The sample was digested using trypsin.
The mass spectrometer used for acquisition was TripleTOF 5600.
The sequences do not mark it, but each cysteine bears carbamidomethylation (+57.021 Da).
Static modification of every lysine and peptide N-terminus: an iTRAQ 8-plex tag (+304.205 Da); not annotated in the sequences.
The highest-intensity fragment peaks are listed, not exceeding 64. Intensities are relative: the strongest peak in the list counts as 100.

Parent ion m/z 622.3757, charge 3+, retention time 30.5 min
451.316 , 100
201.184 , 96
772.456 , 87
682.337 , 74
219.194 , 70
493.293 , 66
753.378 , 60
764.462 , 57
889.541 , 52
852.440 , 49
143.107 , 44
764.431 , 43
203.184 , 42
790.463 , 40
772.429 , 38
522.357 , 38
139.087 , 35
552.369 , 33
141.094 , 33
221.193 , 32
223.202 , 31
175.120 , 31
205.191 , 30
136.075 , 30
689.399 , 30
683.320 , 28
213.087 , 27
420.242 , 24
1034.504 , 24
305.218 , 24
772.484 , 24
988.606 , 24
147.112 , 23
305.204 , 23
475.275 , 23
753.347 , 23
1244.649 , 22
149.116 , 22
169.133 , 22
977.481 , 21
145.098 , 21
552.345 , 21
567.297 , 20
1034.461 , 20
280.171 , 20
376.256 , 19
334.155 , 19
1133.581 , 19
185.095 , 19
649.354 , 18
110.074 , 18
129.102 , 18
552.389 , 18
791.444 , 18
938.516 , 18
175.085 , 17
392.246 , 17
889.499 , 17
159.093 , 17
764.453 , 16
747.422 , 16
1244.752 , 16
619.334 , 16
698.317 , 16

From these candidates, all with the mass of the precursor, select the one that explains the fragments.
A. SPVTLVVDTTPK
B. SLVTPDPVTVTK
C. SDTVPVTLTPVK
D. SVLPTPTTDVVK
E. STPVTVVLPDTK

E

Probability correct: 0.99
Marked peaks: 451.316: y1, 552.369: y2, 764.453: y4, 392.246: b1, 493.293: b2, 790.463: b5, 889.541: b6, 988.606: b7, 747.422: y4-NH3, 475.275: b2-H2O, 772.456: b5-H2O